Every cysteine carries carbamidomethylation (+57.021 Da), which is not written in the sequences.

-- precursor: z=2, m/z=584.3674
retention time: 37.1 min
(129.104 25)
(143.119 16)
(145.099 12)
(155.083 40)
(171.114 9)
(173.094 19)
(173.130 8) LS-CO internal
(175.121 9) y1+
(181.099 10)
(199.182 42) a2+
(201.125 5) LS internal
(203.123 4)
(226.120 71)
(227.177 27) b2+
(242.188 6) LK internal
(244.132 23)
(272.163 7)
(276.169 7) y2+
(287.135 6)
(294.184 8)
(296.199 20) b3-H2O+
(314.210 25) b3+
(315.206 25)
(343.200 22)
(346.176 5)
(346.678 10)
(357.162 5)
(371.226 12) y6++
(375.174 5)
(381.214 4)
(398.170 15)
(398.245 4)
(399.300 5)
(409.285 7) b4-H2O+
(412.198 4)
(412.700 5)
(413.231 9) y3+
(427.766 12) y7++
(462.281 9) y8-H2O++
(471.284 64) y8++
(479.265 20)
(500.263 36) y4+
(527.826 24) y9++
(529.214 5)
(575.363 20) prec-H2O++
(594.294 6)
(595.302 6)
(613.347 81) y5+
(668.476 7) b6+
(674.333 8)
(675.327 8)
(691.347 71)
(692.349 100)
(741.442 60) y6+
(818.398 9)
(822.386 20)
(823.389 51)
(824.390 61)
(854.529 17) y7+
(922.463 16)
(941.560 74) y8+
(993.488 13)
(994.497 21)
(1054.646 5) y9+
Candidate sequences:
* LLSLKLSHTR (secure)
Calculated mass: 1166.7135 Da; Mass error: +5.7 ppm; Explained intensity: 43%; Species: Homo sapiens; Observed mass: 1166.720 Da; Order not shown by the fragments: none

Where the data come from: Material from Homo sapiens was analysed. enzyme=trypsin. Tandem mass spectra were obtained by HCD.